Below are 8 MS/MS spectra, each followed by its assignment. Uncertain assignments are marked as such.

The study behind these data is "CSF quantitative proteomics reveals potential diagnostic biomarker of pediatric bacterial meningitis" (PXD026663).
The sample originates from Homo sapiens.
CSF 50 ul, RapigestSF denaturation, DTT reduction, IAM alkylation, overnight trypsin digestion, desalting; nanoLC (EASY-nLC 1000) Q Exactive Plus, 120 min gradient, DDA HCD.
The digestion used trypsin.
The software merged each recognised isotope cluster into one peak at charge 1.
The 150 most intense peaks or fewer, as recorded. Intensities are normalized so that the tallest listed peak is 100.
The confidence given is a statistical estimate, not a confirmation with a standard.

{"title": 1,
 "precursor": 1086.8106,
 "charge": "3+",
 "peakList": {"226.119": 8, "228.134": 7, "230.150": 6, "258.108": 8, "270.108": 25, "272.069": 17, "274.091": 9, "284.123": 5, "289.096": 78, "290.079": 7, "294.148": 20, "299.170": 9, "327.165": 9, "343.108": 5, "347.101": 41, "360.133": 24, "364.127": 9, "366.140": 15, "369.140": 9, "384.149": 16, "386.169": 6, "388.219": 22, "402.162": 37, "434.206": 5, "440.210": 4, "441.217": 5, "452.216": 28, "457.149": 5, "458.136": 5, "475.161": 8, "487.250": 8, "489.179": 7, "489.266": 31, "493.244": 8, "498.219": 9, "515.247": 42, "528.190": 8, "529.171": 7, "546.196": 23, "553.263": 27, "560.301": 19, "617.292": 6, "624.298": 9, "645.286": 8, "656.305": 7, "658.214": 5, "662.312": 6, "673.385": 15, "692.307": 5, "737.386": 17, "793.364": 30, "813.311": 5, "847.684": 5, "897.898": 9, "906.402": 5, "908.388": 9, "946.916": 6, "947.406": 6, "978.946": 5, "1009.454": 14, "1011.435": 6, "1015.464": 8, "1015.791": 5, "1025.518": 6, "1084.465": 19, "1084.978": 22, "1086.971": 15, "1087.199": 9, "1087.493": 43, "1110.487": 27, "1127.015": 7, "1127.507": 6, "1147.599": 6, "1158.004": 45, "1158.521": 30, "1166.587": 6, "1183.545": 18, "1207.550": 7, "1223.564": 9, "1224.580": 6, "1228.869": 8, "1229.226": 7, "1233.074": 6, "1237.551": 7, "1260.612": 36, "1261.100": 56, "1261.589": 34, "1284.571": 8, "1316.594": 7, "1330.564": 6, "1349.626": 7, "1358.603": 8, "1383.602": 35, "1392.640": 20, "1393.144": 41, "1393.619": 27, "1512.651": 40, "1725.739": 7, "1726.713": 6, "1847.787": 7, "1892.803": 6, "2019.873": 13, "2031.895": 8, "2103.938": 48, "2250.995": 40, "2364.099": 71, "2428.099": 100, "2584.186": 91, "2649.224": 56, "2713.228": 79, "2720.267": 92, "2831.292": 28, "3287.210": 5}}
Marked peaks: y(15) = 1892.803; y(15)^2+ = 946.916; y(17)^2+ +FQ = 1084.465; y(18)^2+ +F = 1158.004; y(19) +L = 2428.099; y(21) +GV = 2584.186; y(22) +E = 2713.228; y(23)^2+ +A = 1392.640; b(3) +GEC(+57.02) = 347.101; b(4) +Q = 475.161; b(5) +A = 546.196; y(23)-H2O^2+ = 1383.602; b(4)-H2O = 457.149; b(4)-NH3 = 458.136; b(5)-H2O = 528.190; b(5)-NH3 = 529.171; b(6)-NH3 = 658.214; b(8)-H2O = 813.311; internal AEG = 258.108; internal C(+57.02)QA = 360.133; internal LAT(+79.97) = 366.140; internal QAEG = 386.169; internal EC(+57.02)QA = 489.179; y(23)^2+ isotope = 1393.144
Best match: GEC(+57.02)QAEGVLFFQGDREWFWDLAT(+79.97)GTMK [55%] or GEC(+57.02)QAEGVLFFQGDREWFWDLATGT(+79.97)MK [20%] or another sequence or form [25%]
The site of the modification is ambiguous.
Precursor neutral mass: 3257.410 Da

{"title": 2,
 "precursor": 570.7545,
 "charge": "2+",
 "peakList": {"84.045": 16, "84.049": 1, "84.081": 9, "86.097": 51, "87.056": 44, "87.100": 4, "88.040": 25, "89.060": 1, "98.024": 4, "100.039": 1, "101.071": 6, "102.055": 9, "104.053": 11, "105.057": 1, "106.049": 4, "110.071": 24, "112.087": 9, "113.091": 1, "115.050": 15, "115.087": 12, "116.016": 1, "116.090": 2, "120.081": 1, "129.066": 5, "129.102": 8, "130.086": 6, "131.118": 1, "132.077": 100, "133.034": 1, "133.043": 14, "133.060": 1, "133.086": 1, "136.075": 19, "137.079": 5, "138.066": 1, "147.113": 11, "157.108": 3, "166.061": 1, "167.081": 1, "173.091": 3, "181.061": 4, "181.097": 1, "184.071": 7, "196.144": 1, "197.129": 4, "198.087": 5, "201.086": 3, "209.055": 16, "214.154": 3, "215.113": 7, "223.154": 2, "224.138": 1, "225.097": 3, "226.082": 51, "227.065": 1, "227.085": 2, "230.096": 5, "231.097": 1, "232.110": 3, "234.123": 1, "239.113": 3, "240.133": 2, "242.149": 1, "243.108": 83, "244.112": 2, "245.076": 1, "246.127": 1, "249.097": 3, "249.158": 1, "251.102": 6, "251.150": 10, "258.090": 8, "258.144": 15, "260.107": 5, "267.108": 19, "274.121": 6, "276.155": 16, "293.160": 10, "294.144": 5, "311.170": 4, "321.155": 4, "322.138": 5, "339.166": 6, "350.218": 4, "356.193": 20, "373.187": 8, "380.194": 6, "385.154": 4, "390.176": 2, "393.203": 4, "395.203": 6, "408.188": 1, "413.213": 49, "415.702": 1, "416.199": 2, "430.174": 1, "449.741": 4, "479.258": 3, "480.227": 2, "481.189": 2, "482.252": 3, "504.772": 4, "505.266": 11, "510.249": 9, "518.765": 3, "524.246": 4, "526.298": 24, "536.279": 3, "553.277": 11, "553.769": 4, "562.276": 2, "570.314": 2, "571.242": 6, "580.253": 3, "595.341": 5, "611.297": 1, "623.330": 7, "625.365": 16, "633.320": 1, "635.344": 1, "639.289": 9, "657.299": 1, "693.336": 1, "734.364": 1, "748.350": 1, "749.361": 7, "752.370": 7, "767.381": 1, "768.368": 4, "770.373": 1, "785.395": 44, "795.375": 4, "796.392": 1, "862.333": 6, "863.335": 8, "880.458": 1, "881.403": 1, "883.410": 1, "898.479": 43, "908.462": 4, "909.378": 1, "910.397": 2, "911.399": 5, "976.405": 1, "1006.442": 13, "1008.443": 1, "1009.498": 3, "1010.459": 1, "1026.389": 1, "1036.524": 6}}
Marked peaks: -
Best match: no confident match
Precursor neutral mass: 1139.494 Da

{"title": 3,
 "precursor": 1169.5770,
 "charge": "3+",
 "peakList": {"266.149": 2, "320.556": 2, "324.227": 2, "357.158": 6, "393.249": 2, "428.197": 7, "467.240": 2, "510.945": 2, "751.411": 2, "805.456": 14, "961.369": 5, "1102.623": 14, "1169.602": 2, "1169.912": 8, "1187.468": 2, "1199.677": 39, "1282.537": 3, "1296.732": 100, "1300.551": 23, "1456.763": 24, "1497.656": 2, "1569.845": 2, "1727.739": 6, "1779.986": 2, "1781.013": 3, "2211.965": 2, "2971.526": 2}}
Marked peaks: y(7) = 805.456; y(10) +PSI = 1102.623; y(11) +P = 1199.677; y(12) +P = 1296.732; y(13) +C(+57.02) = 1456.763; y(14) +I = 1569.845; y(16) +PI = 1779.986; b(8) = 961.369; b(10) +PE = 1187.468; b(11) +L = 1300.551; b(15) = 1727.739; b(11)-H2O = 1282.537; internal PII = 324.227; internal PVC(+57.02) = 357.158; internal PVC(+57.02)A = 428.197
Best match: C(+39.99)TEEGKWSPELPVC(+57.02)APIIC(+57.02)PPPSIPTFATLR [35%] or another sequence or form [65%]
Precursor neutral mass: 3505.709 Da

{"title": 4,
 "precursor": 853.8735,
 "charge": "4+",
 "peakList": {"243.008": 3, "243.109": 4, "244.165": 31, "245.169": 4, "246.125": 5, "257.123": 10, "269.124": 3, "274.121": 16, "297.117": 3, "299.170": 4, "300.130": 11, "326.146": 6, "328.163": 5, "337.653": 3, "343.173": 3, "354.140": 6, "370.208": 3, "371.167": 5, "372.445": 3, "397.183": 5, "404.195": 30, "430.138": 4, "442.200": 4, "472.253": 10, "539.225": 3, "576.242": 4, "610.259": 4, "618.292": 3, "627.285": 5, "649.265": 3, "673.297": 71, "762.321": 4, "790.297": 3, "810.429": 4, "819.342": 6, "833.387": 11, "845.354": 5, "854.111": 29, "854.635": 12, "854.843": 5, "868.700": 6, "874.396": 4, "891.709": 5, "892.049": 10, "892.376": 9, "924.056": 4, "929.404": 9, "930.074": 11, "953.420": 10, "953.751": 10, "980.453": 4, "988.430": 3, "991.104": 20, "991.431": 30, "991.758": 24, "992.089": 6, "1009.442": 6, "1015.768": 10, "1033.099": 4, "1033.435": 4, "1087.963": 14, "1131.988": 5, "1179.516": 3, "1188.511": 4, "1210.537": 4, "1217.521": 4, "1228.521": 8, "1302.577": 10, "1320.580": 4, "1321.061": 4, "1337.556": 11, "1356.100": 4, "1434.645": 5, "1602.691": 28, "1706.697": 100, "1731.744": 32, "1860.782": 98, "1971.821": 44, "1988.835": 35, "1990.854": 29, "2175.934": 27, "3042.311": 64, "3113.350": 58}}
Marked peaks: -
Best match: none found
Precursor neutral mass: 3411.465 Da

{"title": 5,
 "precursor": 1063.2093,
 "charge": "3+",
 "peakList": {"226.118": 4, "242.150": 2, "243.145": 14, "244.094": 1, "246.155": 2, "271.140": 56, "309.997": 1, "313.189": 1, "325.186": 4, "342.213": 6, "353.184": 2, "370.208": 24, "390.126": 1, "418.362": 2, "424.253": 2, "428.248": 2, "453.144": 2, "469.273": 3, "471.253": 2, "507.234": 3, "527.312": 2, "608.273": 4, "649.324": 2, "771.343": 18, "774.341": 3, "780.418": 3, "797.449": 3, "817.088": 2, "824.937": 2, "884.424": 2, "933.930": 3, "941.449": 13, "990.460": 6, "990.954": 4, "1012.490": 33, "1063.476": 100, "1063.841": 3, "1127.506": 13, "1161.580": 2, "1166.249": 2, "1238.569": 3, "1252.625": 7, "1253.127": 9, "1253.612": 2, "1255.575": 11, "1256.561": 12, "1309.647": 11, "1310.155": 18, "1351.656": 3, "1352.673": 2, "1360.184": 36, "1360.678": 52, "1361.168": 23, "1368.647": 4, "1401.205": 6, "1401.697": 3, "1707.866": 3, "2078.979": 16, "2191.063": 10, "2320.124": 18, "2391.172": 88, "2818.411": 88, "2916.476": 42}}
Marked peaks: -
Best match: unidentified
Precursor neutral mass: 3186.606 Da

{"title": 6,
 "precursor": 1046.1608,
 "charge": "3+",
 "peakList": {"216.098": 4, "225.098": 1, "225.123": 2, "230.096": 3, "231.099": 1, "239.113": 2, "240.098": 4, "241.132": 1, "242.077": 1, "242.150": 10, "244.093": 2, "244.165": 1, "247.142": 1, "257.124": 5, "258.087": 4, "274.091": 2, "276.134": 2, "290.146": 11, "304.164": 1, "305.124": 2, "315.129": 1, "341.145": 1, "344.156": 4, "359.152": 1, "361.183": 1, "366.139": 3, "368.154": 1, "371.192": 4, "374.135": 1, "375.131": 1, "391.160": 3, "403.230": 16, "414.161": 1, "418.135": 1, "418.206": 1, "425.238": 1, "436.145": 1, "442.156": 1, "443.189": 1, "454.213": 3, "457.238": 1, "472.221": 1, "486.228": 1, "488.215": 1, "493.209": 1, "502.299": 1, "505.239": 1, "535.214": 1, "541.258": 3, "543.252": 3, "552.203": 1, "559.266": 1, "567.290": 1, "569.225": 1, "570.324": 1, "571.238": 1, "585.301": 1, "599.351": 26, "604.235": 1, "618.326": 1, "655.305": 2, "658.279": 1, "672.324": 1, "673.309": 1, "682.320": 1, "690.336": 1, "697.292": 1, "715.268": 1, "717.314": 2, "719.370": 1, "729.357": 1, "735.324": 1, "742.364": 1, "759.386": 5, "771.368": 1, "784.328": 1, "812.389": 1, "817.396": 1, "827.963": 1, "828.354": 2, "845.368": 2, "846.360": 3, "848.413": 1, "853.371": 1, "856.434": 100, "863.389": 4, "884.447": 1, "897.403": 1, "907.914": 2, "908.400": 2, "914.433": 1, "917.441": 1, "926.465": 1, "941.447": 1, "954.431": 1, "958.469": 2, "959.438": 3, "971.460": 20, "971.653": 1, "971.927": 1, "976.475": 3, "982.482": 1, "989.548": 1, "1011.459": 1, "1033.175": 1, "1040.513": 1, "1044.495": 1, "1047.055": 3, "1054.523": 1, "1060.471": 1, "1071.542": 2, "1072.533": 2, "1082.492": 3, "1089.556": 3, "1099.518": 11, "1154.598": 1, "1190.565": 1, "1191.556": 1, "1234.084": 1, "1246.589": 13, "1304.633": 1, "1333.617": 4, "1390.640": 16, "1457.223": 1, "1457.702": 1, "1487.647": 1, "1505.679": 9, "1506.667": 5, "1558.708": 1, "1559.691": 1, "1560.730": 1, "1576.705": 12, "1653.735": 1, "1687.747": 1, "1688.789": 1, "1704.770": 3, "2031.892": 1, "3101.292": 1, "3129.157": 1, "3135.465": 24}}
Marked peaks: y(2) +DR = 290.146; y(3) +L = 403.230; y(4) +V = 502.299; y(5) +P = 599.351; y(6) +C(+57.02) = 759.386; y(7) +P = 856.434; y(8) +D = 971.460; y(9) +Q = 1099.518; y(10) +F = 1246.589; y(11) +S = 1333.617; y(12) +G = 1390.640; y(13) +D = 1505.679; y(14) +A = 1576.705; y(15) +Q = 1704.770; b(2) +LQ = 242.150; b(3) +E = 371.192; b(6) +TSN = 673.309; b(7) +W(+3.99) = 863.389; b(8) +L = 976.475; b(9) +L = 1089.556; y(8)-NH3 = 954.431; y(9)-NH3 = 1082.492; y(13)-H2O = 1487.647; y(14)-H2O = 1558.708; y(14)-NH3 = 1559.691; y(15)-NH3 = 1687.747; y(16)-H2O^2+ = 907.914; y(16)-NH3^2+ = 908.400; b(2)-NH3 = 225.123; b(5)-H2O = 541.258; b(6)-H2O = 655.305; b(7)-NH3 = 846.360; b(8)-H2O = 958.469; b(8)-NH3 = 959.438; b(9)-H2O = 1071.542; b(9)-NH3 = 1072.533; internal SQ = 216.098; internal ET = 231.099; internal QD = 244.093; internal QQ = 257.124; internal FQ = 276.134; internal W(+3.99)L = 304.164; internal NW(+3.99) = 305.124; internal QAD = 315.129; internal QDP = 341.145; internal SQQ = 344.156; internal FQD = 391.160; internal NW(+3.99)L = 418.206; internal PVLD = 425.238; internal QQAD = 443.189; internal PC(+57.02)PV = 454.213; internal LSQQ = 457.238; internal FQDP = 488.215; internal SNW(+3.99)L = 505.239; internal PC(+57.02)PVLD = 682.320
Best match: LQETSNW(+3.99)LLSQQQADGSFQDPC(+57.02)PVLDR [90%]
Elemental formula: C133H206N38O48S
Matched intensity: 74%
Precursor neutral mass: 3135.461 Da
Order not fixed by the main ion series: L1-Q2, T4-N6, S10-Q12, D26-R27

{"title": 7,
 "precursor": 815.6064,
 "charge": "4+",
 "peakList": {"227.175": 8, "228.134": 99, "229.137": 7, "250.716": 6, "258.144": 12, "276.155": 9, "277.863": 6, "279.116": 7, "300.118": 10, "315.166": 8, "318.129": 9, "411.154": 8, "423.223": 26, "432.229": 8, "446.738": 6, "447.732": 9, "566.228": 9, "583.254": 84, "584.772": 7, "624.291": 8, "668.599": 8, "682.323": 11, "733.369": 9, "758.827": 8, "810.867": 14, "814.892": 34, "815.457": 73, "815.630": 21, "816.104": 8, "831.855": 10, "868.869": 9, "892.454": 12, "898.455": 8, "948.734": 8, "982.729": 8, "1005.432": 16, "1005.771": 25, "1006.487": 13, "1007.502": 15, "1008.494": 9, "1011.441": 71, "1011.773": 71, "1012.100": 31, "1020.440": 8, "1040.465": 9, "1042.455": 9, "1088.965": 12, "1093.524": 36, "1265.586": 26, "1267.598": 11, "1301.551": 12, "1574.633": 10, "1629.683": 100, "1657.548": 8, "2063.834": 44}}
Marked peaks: y(2) +EK = 276.155; y(3) +F = 423.223; y(4) +C(+57.02) = 583.254; y(5) +V = 682.323; y(7) +PL = 892.454; y(7)^2+ = 446.738; y(9) +GG = 1006.487; y(10) +S = 1093.524; y(12) +GD = 1265.586; y(20) = 2063.834; y(21)^2+ +L = 1088.965; y(25)^2+ = 1301.551; y(27)^3+ +EL = 948.734; y(29)^3+ +ST = 1011.441; y(29)^4+ = 758.827; b(2) +VQ = 228.134; b(3) +S = 315.166; b(12) = 1267.598; y(2)-H2O = 258.144; y(4)-NH3 = 566.228; y(12)-H2O^2+ = 624.291; internal STE-H2O = 300.118; internal STE = 318.129; b(2) isotope = 229.137; y(29)^3+ isotope = 1011.773; y(29)^3+ 2nd isotope = 1012.100
Best match: VQSTELC(+57.02)AGHLAGGTDSC(+57.02)QGDSGGPLVC(+57.02)FEK with a sodium ion in place of a proton (+21.982 Da); the site is not settled [90%]
Precursor neutral mass: 3258.396 Da

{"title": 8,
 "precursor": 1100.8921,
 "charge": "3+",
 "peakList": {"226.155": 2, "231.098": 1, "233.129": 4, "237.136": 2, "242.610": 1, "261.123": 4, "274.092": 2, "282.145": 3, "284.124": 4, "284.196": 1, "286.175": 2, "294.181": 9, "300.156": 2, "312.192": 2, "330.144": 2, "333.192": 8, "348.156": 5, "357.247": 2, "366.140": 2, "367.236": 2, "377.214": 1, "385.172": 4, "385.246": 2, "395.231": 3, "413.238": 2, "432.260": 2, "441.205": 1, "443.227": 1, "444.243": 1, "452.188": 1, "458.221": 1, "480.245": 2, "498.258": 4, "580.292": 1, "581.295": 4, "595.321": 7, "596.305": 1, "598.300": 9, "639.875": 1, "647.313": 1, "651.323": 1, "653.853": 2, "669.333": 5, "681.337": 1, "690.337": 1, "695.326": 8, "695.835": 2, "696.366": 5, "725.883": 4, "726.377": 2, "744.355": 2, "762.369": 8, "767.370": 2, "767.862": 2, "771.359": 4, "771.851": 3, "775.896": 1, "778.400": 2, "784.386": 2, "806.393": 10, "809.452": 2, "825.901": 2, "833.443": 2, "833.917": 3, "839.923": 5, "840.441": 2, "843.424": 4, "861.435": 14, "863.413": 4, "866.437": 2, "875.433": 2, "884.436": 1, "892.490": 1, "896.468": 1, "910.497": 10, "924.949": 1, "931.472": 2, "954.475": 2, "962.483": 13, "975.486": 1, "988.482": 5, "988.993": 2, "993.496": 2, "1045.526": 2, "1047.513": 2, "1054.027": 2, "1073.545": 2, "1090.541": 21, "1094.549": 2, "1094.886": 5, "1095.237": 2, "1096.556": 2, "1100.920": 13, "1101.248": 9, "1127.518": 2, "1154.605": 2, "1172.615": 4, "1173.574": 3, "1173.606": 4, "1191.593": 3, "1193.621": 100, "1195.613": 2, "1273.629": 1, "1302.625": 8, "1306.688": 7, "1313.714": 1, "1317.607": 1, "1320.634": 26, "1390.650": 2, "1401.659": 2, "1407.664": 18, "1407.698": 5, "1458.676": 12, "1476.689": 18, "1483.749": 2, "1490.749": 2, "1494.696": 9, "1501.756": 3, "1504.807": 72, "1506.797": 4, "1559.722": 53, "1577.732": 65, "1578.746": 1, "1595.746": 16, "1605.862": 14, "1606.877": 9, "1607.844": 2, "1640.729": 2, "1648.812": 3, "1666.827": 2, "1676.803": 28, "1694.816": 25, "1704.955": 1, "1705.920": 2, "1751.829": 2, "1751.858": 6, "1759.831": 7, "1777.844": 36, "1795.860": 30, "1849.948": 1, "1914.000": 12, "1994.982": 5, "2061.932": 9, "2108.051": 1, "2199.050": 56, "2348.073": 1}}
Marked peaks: -
Best match: not identified
Precursor neutral mass: 3299.654 Da